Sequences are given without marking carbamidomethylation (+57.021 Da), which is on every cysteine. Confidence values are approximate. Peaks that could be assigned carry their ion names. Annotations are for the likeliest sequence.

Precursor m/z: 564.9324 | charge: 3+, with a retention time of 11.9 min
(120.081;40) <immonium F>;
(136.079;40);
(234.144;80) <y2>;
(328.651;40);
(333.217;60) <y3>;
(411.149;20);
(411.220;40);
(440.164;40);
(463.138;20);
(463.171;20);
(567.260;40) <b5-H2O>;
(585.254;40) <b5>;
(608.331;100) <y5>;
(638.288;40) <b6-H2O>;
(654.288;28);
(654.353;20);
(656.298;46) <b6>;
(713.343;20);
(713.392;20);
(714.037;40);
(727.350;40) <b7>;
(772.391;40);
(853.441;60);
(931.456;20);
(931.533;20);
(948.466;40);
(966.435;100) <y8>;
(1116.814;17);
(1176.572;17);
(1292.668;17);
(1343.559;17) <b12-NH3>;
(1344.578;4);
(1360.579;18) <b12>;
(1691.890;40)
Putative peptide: QQEAQAANDEFQVSK - fairly high
Mods: none
Formula: C70H109N21O28
Theoretical neutral mass: 1691.7751 Da
Error: +0.2 ppm
Bonds covered: 6 of 14
Observed mass: 1691.775 Da

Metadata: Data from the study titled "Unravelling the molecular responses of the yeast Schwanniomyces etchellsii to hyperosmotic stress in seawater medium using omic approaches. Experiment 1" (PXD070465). Sample details: organism: Schwanniomyces etchellsii; strain: CECT 11406; material: yeast cells. The digestion used trypsin. Spectra from TripleTOF 6600+.